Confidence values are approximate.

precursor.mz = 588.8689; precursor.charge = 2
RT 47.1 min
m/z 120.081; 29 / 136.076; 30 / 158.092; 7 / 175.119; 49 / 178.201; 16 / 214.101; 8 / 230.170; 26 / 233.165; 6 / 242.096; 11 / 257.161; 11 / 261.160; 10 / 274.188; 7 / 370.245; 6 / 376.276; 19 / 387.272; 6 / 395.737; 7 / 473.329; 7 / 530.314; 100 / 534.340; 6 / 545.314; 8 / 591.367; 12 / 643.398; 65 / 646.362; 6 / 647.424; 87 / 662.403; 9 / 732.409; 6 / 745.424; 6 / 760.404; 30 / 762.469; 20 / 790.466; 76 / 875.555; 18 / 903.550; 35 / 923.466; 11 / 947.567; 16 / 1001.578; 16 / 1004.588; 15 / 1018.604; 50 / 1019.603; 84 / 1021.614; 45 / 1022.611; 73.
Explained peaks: 120.08 (imm. F), 158.09 (y1-NH3), 175.12 (y1), 230.17 (whole tag), 233.17 (int. IF-CO), 257.16 (y2-NH3), 261.16 (int. IF), 274.19 (y2), 370.25 (y3-NH3), 387.27 (y3), 395.74 (b5++), 530.31 (b3), 534.34 (y4), 643.40 (b4), 647.42 (y5), 745.42 (y6-NH3), 762.47 (a5), 790.47 (b5), 875.56 (a6), 903.55 (b6)
Proposed peptide: (+229.16)-KGDIFLVR
Certainty: 65%
Competing matches: K(+229.16)GDIFLVR, probability 15%
Same sequence; the site is what is uncertain.
Precursor neutral mass: 1175.723 Da

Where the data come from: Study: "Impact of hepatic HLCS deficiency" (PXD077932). The analysed material came from Mus musculus. Sample details: run type: fraction series; material: liver; genotype: Hlcs floxed; time: 24 h fasted; tmt mix: eGFP-injected control and iCre-injected Hlcs liver knockout; fraction: 3. Proteolysis was carried out with trypsin. Spectra from Orbitrap Fusion Lumos, fragmentation method HCD.